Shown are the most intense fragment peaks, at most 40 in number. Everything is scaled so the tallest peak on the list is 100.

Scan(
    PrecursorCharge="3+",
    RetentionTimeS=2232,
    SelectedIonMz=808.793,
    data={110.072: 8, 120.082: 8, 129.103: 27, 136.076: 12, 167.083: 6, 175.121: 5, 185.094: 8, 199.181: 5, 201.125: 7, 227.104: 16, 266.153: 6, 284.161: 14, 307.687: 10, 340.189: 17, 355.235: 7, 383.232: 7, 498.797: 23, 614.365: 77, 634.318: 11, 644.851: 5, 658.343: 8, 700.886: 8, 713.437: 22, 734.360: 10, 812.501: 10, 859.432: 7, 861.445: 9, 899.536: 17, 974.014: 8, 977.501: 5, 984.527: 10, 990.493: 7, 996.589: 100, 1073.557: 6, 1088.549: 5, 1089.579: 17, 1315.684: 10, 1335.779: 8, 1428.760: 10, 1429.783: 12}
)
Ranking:
1. INKPGGVYM(ox)LPELPSVVPGALTR (confidence 90%)
Modified residues: oxidation on M9 | Share of listed intensity explained: 71% | Bond coverage: 9 of 22 | Neutral mass: 2423.357 Da | Residues whose order the peaks leave open: I1-G6, V7-L10, P11-E12, P18-T22
Identified fragments: 136.08 Imm-Y | 167.08 internal PS-H2O | 175.12 y1 | 185.09 internal PS | 227.10 internal PE | 284.16 b6++ | 307.69 y6++ | 340.19 internal LPE | 383.23 internal PSVV | 498.80 y10++ | 614.37 y6 | 658.34 b12++ | 713.44 y7 | 812.50 y8 | 899.54 y9 | 974.01 b19-H2O++ | 996.59 y10 | 1089.58 b10 | 1315.68 b12 | 1335.78 y13 | 1428.76 b13

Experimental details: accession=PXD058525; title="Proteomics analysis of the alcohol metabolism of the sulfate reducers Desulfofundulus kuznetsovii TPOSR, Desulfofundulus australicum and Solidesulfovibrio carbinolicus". Recorded for this sample: material: cells; genotype: wild type; treatment: electron donor: methanol; dose: 20 mM; medium: sulfate basal medium with cobalt and vitamin B12; time: mid-exponential phase. The digestion used trypsin. The instrument in this experiment was Orbitrap Exploris 480; ions were fragmented by HCD.